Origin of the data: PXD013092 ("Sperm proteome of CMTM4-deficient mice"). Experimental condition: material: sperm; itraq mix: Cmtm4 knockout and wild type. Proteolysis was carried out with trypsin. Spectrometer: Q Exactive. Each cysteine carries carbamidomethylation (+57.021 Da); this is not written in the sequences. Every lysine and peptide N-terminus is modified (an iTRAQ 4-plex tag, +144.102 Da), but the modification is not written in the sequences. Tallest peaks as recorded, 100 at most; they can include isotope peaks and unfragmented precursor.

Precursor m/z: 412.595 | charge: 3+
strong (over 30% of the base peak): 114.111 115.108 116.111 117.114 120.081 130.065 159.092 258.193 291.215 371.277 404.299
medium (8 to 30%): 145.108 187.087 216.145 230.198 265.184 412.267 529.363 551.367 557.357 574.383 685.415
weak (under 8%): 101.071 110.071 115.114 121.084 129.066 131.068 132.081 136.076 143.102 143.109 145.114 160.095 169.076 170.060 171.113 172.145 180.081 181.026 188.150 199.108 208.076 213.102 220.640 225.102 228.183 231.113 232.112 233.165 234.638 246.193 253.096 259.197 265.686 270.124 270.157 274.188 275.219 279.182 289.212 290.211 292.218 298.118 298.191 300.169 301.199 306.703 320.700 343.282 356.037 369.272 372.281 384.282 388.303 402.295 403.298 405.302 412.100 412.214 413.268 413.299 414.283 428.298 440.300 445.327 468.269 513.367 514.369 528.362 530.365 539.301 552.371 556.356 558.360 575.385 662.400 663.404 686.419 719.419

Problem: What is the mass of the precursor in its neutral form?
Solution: That works out to 1234.763 Da: (m/z − 1.00728) × 3.

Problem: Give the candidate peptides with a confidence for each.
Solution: IIWQFIK
P(correct): 0.98

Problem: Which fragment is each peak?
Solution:
291.215,y1
120.081,imm(F)
404.299,y2
115.108,reporter
114.111,reporter
116.111,reporter
117.114,reporter
159.092,imm(W)
371.277,b2
258.193,b1
145.108,tag ion
551.367,y3
230.198,a1
557.357,b3
529.363,a3
685.415,b4
662.400,y4-NH3
292.218,y1 iso1
405.302,y2 iso1
101.071,imm(Q)
372.281,b2 iso1
552.371,y3 iso1
343.282,a2
121.084,imm(F) iso1
160.095,imm(W) iso1
259.197,b1 iso1
686.419,b4 iso1
663.404,y4-NH3 iso1
115.114,reporter
300.169,int(IW)
558.360,b3 iso1
274.188,y1-NH3
530.365,a3 iso1

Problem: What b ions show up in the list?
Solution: b1, b2, b3 and b4.

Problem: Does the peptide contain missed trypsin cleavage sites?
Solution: No missed sites.